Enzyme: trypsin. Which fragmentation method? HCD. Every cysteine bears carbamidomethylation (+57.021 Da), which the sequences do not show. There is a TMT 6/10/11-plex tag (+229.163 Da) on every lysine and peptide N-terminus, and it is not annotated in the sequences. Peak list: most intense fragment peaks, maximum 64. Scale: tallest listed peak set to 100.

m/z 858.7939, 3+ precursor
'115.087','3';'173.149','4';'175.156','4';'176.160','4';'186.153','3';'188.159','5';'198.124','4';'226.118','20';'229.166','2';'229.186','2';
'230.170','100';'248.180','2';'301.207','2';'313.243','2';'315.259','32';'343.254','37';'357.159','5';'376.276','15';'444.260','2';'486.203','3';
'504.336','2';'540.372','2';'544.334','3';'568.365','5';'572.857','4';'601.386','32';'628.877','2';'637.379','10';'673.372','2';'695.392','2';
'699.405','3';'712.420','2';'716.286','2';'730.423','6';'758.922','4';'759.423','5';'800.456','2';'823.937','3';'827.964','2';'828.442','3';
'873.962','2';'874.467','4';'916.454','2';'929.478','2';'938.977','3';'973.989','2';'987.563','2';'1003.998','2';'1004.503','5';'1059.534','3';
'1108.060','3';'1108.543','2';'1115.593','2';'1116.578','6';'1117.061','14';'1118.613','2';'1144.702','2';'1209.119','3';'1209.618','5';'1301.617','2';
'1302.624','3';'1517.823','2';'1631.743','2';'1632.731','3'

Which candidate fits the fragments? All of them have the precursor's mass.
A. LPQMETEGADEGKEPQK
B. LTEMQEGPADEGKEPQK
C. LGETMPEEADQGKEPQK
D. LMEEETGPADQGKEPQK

Select A (LPQMETEGADEGKEPQK).

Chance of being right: 99%
Peak identities: [(198.12, "int(PQ-CO)"), (226.12, "int(PQ)"), (230.17, "tag ion"), (315.26, "a1"), (343.25, "b1"), (357.16, "int(PQM)"), (376.28, "y1"), (486.20, "int(PQME)"), (504.34, "y2"), (540.37, "a3"), (568.37, "b3"), (572.86, "y6++"), (601.39, "y3"), (628.88, "y7-NH3++"), (637.38, "y7++"), (673.37, "int(EGKE)"), (699.41, "b4"), (712.42, "y4-H2O"), (716.29, "int(PQMETE)"), (730.42, "y4"), (758.92, "y10++"), (759.42, "y10++ M+1"), (800.46, "a5"), (828.44, "b5"), (873.96, "y12++"), (929.48, "b6"), (1004.00, "y14++"), (1059.53, "y15-NH3++"), (1108.06, "y16-NH3++"), (1116.58, "y16++"), (1144.70, "y6"), (1301.62, "b10"), (1302.62, "b10 M+1")]